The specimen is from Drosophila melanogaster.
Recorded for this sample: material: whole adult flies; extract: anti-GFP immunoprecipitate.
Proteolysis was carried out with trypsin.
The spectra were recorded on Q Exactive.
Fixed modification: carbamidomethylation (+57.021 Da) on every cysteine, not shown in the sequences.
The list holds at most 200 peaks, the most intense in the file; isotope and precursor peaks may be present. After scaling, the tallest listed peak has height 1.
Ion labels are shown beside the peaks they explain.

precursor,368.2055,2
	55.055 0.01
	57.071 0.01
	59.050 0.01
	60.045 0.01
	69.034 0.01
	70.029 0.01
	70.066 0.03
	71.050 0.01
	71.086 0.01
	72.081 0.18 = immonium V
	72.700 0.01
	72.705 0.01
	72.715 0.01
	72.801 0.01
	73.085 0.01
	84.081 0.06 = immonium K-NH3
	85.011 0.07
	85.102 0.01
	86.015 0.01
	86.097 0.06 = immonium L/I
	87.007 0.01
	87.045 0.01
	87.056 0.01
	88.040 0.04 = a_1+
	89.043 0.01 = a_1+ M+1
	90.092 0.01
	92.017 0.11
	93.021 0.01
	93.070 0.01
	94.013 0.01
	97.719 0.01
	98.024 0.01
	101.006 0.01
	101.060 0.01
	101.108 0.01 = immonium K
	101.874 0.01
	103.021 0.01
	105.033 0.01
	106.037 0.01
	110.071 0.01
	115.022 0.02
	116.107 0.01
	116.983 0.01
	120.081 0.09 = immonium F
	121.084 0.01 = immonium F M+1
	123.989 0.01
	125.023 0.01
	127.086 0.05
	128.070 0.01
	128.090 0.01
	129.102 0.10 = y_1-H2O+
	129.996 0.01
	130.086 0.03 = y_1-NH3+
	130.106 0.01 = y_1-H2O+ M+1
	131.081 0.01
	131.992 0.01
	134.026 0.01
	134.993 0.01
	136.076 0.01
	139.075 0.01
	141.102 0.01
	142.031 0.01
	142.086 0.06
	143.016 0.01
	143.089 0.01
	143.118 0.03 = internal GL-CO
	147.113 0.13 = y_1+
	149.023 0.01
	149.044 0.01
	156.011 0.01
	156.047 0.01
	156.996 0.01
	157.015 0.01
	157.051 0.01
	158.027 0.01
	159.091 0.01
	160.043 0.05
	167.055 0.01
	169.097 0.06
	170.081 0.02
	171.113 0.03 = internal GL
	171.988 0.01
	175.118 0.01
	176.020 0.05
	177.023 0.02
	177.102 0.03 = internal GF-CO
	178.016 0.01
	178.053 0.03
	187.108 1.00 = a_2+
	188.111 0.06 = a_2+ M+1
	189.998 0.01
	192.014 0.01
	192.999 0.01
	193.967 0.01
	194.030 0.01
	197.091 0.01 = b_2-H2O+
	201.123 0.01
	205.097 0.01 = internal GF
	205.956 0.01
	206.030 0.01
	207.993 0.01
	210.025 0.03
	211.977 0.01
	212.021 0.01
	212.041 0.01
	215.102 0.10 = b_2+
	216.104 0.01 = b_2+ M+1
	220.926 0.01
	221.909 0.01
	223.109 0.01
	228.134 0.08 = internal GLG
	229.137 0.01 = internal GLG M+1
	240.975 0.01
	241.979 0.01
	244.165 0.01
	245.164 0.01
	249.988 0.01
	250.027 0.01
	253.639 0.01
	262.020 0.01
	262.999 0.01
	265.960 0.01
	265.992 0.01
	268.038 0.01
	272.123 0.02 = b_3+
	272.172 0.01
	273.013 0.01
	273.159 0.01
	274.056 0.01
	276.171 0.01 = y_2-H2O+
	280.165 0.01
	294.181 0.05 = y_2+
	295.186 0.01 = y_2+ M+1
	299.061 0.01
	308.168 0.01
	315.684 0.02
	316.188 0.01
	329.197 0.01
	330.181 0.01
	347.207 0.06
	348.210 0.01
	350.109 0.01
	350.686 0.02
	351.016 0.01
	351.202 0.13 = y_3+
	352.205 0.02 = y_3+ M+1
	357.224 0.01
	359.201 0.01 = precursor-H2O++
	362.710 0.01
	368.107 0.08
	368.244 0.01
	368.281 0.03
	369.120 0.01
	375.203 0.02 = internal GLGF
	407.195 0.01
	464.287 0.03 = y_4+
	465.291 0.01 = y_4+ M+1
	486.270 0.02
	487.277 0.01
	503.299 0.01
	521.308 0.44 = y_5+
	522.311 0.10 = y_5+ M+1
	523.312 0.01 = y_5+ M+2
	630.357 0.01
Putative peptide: DVGLGFK
Probability: 99%
Calculated mass: 734.3963 Da; Share of listed intensity explained: 66%; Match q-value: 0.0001; Source protein: Small ribosomal subunit protein uS17 (RpS11, Q0E9B6); Neutral mass: 734.396 Da